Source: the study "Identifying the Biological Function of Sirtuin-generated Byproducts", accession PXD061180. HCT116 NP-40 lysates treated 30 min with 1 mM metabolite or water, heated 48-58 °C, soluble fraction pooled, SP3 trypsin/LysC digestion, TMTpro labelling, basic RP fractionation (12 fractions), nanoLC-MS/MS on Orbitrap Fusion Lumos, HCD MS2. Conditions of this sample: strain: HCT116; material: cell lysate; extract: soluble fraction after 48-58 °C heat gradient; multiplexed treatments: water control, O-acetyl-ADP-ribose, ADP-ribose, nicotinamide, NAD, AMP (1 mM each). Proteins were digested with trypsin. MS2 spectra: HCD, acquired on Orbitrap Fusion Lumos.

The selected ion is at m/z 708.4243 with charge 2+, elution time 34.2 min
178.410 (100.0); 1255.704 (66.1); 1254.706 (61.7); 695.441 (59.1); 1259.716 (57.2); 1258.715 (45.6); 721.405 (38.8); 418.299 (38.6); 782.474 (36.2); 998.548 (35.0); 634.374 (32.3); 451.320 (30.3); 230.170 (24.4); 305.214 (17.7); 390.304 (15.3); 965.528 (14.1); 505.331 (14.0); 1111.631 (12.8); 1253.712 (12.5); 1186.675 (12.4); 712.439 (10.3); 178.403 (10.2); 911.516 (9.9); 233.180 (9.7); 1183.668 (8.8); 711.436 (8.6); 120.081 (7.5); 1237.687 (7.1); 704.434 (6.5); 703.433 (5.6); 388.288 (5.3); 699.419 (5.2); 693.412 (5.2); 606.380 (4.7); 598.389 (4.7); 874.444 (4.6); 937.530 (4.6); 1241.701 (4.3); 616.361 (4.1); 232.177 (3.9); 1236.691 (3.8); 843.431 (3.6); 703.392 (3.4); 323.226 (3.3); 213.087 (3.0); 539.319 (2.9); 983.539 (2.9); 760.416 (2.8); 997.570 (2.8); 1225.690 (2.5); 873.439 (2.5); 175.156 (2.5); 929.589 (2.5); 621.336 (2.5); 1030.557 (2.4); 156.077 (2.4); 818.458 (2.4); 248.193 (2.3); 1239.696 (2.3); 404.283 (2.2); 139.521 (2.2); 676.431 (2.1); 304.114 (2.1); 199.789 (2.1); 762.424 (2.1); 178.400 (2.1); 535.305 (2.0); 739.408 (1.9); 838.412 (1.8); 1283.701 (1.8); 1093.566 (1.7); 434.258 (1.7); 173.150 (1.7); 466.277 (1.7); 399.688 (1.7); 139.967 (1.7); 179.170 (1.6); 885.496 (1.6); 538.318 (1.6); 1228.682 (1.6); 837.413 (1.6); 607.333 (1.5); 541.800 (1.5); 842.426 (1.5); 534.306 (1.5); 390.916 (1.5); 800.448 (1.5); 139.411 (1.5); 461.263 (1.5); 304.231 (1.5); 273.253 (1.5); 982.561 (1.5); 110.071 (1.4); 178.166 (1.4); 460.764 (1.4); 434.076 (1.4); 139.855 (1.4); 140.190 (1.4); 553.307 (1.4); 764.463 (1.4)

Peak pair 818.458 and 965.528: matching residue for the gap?
Delta = 147.070; match: phenylalanine (F) (residue mass 147.068).

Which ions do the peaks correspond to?
451.32 -> y1 +K(+304.21) | 598.39 -> y2 +F | 695.44 -> y3 +P | 782.47 -> y4 +S | 911.52 -> y5 +E | 998.55 -> y6 +S | 418.30 -> b1 +(+304.21)-L | 505.33 -> b2 +S | 634.37 -> b3 +E | 721.41 -> b4 +S | 818.46 -> b5 +P | 965.53 -> b6 +F | 764.46 -> y4-H2O | 616.36 -> b3-H2O | 703.39 -> b4-H2O | 800.45 -> b5-H2O | 390.30 -> a1 | 606.38 -> a3 | 693.41 -> a4 | 937.53 -> a6 | 699.42 -> p-H2O²⁺ | 304.11 -> SES internal | 120.08 -> Imm-F | 305.21 -> whole tag

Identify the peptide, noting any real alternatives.
(+304.21)-LSESPFK(+304.21) - 0.99

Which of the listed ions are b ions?
b1, b2, b3, b4, b5 and b6.

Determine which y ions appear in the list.
y1, y2, y3, y4, y5 and y6.

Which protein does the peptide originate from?
Inorganic pyrophosphatase (PPA1, Q15181), residues 247 to 253.

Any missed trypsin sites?
No missed sites.